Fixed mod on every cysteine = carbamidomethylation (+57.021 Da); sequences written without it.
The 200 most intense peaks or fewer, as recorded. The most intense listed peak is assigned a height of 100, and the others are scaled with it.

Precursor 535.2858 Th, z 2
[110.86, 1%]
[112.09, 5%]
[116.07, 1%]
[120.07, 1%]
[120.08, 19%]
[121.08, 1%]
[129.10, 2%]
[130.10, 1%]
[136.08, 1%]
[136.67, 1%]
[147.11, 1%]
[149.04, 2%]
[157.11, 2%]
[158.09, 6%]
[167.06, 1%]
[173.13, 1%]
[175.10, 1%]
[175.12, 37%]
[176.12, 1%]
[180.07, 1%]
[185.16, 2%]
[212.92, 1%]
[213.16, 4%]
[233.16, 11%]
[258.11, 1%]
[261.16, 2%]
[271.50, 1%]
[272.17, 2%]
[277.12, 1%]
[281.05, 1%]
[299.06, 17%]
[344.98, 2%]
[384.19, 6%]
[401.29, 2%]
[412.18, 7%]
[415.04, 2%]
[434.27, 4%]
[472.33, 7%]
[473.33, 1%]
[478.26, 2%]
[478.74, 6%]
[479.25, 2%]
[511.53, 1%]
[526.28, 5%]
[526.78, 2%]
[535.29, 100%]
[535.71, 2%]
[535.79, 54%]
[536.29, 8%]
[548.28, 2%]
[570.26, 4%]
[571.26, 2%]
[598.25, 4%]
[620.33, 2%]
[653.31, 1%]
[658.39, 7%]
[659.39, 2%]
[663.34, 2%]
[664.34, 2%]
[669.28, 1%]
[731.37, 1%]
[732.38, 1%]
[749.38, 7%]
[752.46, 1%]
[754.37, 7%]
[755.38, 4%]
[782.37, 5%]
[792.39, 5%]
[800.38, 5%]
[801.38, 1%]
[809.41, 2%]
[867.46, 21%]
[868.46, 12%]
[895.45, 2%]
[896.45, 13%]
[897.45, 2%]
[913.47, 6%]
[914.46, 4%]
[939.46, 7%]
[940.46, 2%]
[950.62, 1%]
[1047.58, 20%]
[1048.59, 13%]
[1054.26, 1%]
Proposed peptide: IFEGEALLR plus a sodium ion in place of a proton (+21.982 Da), site not determined (90%)
Peak assignments:
ion	m/z
immonium R-NH3	112.09
immonium F	120.08
immonium F+i	121.08
y1-H2O	157.11
y1-NH3	158.09
y1	175.12
y1+i	176.12
a2	233.16
int. GEA	258.11
b2	261.16
a3	384.19
y3	401.29
b3	412.18
y4	472.33
y4+i	473.33
y8^2	478.74
y8^2+i	479.25
p-H2O^2	526.28
p-NH3^2	526.78
p^2	535.29
p^2+i	535.79
p^2+2i	536.29
a5	570.26
a5+i	571.26
b5	598.25
y6	658.39
y6+i	659.39
b6	669.28
a7	754.37
a7+i	755.38
b7	782.37
y7-NH3	792.39
y7	809.41
a8	867.46
b8	895.45
y8-NH3	939.46
y8-NH3+i	940.46

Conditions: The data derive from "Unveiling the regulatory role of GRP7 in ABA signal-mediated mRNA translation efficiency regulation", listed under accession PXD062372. Organism(s): Arabidopsis thaliana. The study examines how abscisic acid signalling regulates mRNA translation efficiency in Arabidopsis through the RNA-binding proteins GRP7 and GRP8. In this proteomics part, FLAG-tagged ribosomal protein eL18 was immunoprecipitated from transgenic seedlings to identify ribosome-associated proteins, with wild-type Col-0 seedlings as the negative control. Recorded for this sample: material: seedlings, 3 days old; strain: Col-0; genotype: pACTIN2::FLAG-eL18y transgenic; extract: anti-FLAG immunoprecipitate; method: in-gel digest, nanoLC-MS/MS Q Exactive. Protease used: trypsin. Fragmentation by HCD.